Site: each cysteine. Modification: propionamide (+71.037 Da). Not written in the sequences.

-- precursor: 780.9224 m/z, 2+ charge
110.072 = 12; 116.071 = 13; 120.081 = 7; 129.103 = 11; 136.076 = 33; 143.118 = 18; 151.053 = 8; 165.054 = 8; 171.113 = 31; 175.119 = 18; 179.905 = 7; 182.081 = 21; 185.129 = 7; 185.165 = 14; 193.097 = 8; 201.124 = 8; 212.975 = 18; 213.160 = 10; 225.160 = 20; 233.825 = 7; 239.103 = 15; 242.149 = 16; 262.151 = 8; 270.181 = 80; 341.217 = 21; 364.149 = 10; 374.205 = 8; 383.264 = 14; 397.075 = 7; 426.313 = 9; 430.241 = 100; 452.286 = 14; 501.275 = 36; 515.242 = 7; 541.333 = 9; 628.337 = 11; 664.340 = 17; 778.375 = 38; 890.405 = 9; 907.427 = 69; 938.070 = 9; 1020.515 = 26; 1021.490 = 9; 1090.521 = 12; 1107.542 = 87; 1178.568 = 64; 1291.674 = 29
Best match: GLVIASLENYAPASR
Est. probability: 0.99
PTMs: none
Formula: C69H113N19O22
Error: -0.3 ppm
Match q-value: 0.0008
Measured neutral mass: 1559.830 Da
Order not shown by the fragments: G1-L2, P12-A13
Labelled peaks: 430.241 [y4]; 1107.542 [y10]; 270.181 [b3]; 907.427 [y8]; 1178.568 [y11]; 778.375 [y7]; 501.275 [y5]; 136.076 [imm Y]; 171.113 [b2]; 1291.674 [y12]; 1020.515 [y9]; 175.119 [y1]; 143.118 [a2]; 664.340 [y6]; 185.165 [internal LV-CO]; 383.264 [b4]; 1090.521 [y10-NH3]; 213.160 [internal LV]; 541.333 [b6]; 890.405 [y8-NH3]; 262.151 [y2]; 201.124 [internal SL]; 185.129 [internal IA]

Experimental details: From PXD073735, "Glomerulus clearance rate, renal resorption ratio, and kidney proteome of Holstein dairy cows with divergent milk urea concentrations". The sample comes from Bos taurus. Recorded for this sample: strain: German Holstein; material: kidney cortex and medulla; medium: total mixed ration, 15% crude protein. The proteins underwent trypsin digestion. Instrument for these spectra: Q Exactive HF.